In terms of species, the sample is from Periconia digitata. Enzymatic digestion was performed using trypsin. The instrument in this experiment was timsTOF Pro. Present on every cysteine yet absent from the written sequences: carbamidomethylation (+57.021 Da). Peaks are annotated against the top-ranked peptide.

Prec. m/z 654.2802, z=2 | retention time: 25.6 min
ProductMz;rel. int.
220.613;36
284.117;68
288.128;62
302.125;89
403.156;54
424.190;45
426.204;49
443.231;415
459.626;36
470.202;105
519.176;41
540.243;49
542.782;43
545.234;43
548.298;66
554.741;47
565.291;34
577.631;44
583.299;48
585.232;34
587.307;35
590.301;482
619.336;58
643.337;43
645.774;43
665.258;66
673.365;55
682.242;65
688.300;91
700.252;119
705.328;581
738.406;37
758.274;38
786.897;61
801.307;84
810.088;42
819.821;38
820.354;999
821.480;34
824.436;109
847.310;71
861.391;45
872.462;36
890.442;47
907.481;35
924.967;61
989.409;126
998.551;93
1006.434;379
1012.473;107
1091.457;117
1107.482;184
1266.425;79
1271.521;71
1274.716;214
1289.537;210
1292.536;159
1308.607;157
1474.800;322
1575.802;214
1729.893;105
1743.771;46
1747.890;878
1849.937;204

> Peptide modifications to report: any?
No, none to report.

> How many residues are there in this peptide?
11 residues.

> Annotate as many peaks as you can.
mz,ion
403.16,internal-TWD
426.20,y(4)-NH3
443.23,y(4)
470.20,b(4)-H2O
545.23,y(9)-H2O++
585.23,b(5)-H2O
590.30,y(5)
645.77,parent-NH3++
688.30,y(6)-NH3
700.25,b(6)-H2O
705.33,y(6)
820.35,y(7)
989.41,y(8)-NH3
1006.43,y(8)
1107.48,y(9)

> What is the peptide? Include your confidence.
EATWDDFPNGR
Certainty: confident
Other candidates: none in contention

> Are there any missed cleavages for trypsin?
It has none.

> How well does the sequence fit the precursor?
From the calculated m/z, 654.2862, an error of -9.2 ppm follows.

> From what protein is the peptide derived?
MTHFR SAM-binding regulatory domain-containing protein (PDIGIT_LOCUS2486, A0A9W4XF11), residues 409 to 419.

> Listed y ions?
y4, y5, y6, y7, y8 and y9.